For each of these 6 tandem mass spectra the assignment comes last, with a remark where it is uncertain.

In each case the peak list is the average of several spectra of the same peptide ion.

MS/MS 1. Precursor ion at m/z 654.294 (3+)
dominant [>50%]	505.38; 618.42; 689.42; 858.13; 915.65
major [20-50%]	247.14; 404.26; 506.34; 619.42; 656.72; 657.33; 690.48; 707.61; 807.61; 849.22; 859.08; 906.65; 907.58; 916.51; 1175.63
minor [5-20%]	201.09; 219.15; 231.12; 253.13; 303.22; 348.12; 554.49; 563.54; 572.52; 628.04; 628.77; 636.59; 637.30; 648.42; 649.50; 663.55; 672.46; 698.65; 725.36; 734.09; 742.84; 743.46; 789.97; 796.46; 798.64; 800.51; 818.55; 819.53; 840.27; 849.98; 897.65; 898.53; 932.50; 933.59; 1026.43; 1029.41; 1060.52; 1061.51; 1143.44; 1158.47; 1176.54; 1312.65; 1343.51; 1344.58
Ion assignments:
| m/z | ion |
|---|---|
| 303.22 | y3 +GAR |
| 404.26 | y4 +T |
| 505.38 | y5 +T |
| 253.13 | y5²⁺ |
| 618.42 | y6 +L |
| 689.42 | y7 +A |
| 818.55 | y8 +E |
| 932.50 | y9 +N |
| 1060.52 | y10 +Q |
| 1175.63 | y11 +D |
| 1312.65 | y12 +H |
| 656.72 | y12²⁺ |
| 707.61 | y13²⁺ +T |
| 742.84 | y14²⁺ +A |
| 807.61 | y15²⁺ +E |
| 858.13 | y16²⁺ +T |
| 915.65 | y17²⁺ +N(deam) |
| 247.14 | b2 +MN(deam) |
| 348.12 | b3 +T |
| 1029.41 | b9 |
| 1143.44 | b10 +N |
| 1343.51 | b12 +EA |
| 800.51 | y8-H2O |
| 734.09 | y14-H2O²⁺ |
| 906.65 | y17-H2O²⁺ |
| 628.04 | b11-H2O²⁺ |
| 663.55 | b12-H2O²⁺ |
| 219.15 | a2 |
| 572.52 | b10²⁺ or y16³⁺ |
| 672.46 | b12²⁺ or y7-NH3 |
| 506.34 | y5 iso1 |
| 619.42 | y6 iso1 |
| 690.48 | y7 iso1 |
| 819.53 | y8 iso1 |
| 933.59 | y9 iso1 |
| 1061.51 | y10 iso1 |
| 1176.54 | y11 iso1 |
| 1344.58 | b12 iso1 |
Call: MN(deam)TEATHDQNEALTTGAR [98%]
Modified residues: deamidation on N2 | Chemical formula: C77H125N25O33S

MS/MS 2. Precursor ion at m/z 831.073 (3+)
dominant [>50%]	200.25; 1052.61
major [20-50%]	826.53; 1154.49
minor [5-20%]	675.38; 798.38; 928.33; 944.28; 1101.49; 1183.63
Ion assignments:
| m/z | ion |
|---|---|
| 826.53 | y7 |
| 1052.61 | y9 +PE |
| 1183.63 | y10 +M |
| 1154.49 | b10 |
| 798.38 | y14-H2O²⁺ |
| 200.25 | a2 |
Call: NIVDGNHQM(ox)EPGMPESFNVL(+6)LK [55%]

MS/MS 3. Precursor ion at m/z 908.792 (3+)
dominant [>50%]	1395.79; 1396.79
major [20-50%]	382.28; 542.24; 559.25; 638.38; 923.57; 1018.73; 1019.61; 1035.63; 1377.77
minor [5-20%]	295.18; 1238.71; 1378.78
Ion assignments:
| m/z | ion |
|---|---|
| 638.38 | y6 |
| 1035.63 | y10 |
| 1395.79 | y14 |
| 1018.73 | y20²⁺ |
| 1377.77 | y14-H2O |
| 559.25 | b5-NH3 |
| 1378.78 | y14-H2O iso1 |
| 1396.79 | y14 iso1 |
Call: ENNFALPAVNC(cam)VGTDSINAVL(+6)ETAAK [60%]

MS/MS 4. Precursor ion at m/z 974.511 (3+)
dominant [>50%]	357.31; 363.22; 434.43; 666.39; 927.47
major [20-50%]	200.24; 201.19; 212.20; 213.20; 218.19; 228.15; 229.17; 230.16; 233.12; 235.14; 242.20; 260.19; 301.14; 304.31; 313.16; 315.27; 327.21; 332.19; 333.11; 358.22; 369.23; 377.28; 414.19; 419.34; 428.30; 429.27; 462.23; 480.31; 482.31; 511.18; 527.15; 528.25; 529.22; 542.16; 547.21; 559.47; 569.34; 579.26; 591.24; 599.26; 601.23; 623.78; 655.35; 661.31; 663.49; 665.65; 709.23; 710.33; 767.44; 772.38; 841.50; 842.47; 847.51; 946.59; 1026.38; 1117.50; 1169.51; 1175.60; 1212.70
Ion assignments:
| m/z | ion |
|---|---|
| 260.19 | y2 +LK |
| 357.31 | y3 +P |
| 428.30 | y4 +A |
| 847.51 | y8 |
| 946.59 | y9 +V |
| 1175.60 | y11 +TQ |
| 229.17 | b2 +LD |
| 414.19 | b4 +AN |
| 527.15 | b5 +L |
| 655.35 | b6 +K |
| 1117.50 | b10 |
| 559.47 | b10²⁺ |
| 623.78 | b11²⁺ +Q |
| 242.20 | y2-H2O |
| 201.19 | a2 |
| 358.22 | y3 iso1 |
Call: LDANLKDFEAQLASTETQVGNEL(+6)APLK [99%]
Modified residues: a heavy SILAC label on L23 | Chemical formula: C121[13C]6H207N33O45

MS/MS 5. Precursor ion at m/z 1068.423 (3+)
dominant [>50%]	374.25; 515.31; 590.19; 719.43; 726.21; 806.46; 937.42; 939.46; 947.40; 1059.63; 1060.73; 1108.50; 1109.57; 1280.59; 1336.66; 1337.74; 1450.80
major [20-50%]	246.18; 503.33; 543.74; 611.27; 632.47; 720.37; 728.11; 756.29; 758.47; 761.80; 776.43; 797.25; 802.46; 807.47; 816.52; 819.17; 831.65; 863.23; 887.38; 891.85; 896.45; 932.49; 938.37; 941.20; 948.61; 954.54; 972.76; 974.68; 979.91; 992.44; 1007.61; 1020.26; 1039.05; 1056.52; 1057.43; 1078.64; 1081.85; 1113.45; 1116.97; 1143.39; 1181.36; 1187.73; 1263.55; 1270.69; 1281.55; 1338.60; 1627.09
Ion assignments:
| m/z | ion |
|---|---|
| 246.18 | y2 +AR |
| 374.25 | y3 +Q |
| 503.33 | y4 +E |
| 632.47 | y5 +E |
| 719.43 | y6 +S |
| 806.46 | y7 +S |
| 937.42 | y8 +M |
| 1108.50 | y10 +GN |
| 1280.59 | y12 +GN(deam) |
| 992.44 | y20²⁺ |
| 1056.52 | y22²⁺ +GA |
| 1113.45 | y23²⁺ +L |
| 720.37 | y6 iso1 |
| 807.47 | y7 iso1 |
| 938.37 | y8 iso1 |
| 1281.55 | y12 iso1 |
Call: NASNDGSEGM(ox)LGAGTGMDANGGN(deam)GNMSSEEQAR [75%]; or NASNDGSEGM(ox)LGAGTGMDAN(deam)GGNGNMSSEEQAR [15%]; or NASNDGSEGM(ox)LGAGTGMDANGGNGN(deam)MSSEEQAR [10%]

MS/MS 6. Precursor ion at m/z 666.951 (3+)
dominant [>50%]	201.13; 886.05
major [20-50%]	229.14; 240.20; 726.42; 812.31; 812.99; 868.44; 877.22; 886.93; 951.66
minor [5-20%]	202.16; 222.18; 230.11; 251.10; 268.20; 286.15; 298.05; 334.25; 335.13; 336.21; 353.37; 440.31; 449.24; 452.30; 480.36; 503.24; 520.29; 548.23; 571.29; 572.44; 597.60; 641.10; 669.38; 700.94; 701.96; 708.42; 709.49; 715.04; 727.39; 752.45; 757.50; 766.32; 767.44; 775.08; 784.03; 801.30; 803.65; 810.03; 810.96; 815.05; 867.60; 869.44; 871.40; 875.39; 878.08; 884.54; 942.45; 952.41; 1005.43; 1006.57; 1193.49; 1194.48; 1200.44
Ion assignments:
| m/z | ion |
|---|---|
| 353.37 | y3 +L(+6)SK |
| 440.31 | y4 +S |
| 571.29 | y5 +M |
| 286.15 | y5²⁺ |
| 708.42 | y6 +H |
| 868.44 | y7 +C(cam) |
| 1005.43 | y8 +H |
| 503.24 | y8²⁺ |
| 1193.49 | y10 +GM |
| 641.10 | y11²⁺ +S |
| 669.38 | y12²⁺ +G |
| 726.42 | y13²⁺ +N |
| 784.03 | y14²⁺ +D |
| 812.31 | y15²⁺ +G |
| 886.05 | y16²⁺ +F |
| 951.66 | y17²⁺ +M |
| 229.14 | b2 +PM |
| 548.23 | b5 +FGD |
| 336.21 | y3-NH3 |
| 942.45 | y17-H2O²⁺ |
| 201.13 | a2 |
| 520.29 | a5 |
| 869.44 | y7 iso1 |
| 1006.57 | y8 iso1 |
| 1194.48 | y10 iso1 |
Call: PMFGDNGSGMHC(cam)HMSL(+6)SK [99%]
Modified residues: carbamidomethylation on C12 and a heavy SILAC label on L16 | Chemical formula: C75[13C]6H125N25O26S4

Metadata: The specimen is from Escherichia coli. How were the ions fragmented? By HCD. The fragment scans are low resolution (about ±0.5 m/z).